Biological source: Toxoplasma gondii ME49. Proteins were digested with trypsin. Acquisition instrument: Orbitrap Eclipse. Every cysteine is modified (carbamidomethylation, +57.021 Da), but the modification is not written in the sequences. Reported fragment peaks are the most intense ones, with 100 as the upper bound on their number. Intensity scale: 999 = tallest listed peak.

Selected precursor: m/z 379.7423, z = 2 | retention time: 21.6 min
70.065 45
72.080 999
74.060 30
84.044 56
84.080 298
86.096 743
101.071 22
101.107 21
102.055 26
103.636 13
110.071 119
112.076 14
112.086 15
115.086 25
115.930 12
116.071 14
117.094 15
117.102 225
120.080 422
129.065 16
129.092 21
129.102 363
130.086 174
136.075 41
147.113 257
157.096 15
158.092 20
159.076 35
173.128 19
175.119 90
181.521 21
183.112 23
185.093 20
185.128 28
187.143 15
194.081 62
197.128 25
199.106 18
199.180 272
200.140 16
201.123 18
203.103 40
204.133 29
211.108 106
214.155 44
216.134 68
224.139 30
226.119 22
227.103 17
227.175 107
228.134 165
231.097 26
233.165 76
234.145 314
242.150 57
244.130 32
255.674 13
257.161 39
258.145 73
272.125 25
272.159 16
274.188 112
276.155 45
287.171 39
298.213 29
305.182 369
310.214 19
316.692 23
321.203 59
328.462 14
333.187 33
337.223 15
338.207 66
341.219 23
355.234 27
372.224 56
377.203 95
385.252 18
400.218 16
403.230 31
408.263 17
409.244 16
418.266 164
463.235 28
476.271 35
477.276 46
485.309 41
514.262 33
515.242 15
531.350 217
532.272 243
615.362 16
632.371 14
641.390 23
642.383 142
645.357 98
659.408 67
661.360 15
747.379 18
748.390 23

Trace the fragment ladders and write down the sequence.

The neutral mass calculated from the precursor m/z 379.7423 and charge 2+ is 757.470 Da.

Beginning at water plus a proton (19.018), read the y ions from the C-terminus:
y1 147.113: +128.095 = K
y2 234.145: +87.032 = S
y3 305.182: +71.037 = A
y4 418.266: +113.084 = L/I
y5 531.350: +113.084 = L/I
y6 659.408: +128.058 = Q
From the end of the y ladder to the whole peptide (MH+): 99.07 = V

b series | from N-terminus | start H+ (1.007):
b2 228.134: +227.127 = a gap that fits A + R, or L/I + N, or Q + V (order open)
b3 341.219: +113.085 = L/I

Matched peptide: VQLIASK. Calculated mass: 757.470 Da. The steps do not tell L from I, so the letters chosen there are not shown by the ladders.

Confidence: 0.99
Ion assignments: immonium V 72.08; immonium Q-NH3 84.04; immonium K-NH3 84.08; immonium L/I 86.10; immonium Q 101.07; immonium K 101.11; y1-H2O 129.10; y1-NH3 130.09; y1 147.11; internal-AS 159.08; internal-IA 185.13; internal-LI-CO 199.18; a2 200.14; y4-NH3 2+ 201.12; b2-NH3 211.11; internal-QL-CO 214.16; y2-H2O 216.13; internal-LI 227.18; b2 228.13; y2 234.15; internal-QL 242.15; internal-IAS 272.16; y3-H2O 287.17; internal-LIA 298.21; y3 305.18; y6-H2O 2+ 321.20; b3 341.22; internal-QLI 355.23; y4 418.27; y5 531.35; y6-NH3 642.38; y6 659.41